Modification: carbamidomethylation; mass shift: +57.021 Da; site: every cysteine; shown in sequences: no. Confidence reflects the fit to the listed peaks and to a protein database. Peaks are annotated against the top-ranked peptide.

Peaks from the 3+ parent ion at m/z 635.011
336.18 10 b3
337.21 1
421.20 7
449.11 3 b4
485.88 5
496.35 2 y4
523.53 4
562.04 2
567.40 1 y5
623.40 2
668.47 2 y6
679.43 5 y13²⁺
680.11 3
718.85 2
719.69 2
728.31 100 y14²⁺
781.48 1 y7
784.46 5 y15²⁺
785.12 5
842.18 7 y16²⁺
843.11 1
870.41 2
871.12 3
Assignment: YGDLPPAHASLLTAHLAR
Certainty: 99%
PTMs: none
Intensity explained: 77%
Backbone bonds with an ion: 8 of 17
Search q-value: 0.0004
Protein match: HMG-Y-related protein A (P0479C08.106, A0A5S6R6U8)
Residues: 46-63
Residues whose order the peaks leave open: Y1-G2, P6-L11, H15-R18

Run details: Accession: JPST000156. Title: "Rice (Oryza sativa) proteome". Biological source: Oryza sativa. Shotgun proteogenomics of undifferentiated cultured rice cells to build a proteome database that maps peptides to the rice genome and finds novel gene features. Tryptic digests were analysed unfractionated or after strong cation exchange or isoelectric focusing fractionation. Peptides were generated by digestion with trypsin. The instrument in this experiment was LTQ Orbitrap. Expect fragment mass errors of up to 0.5 m/z.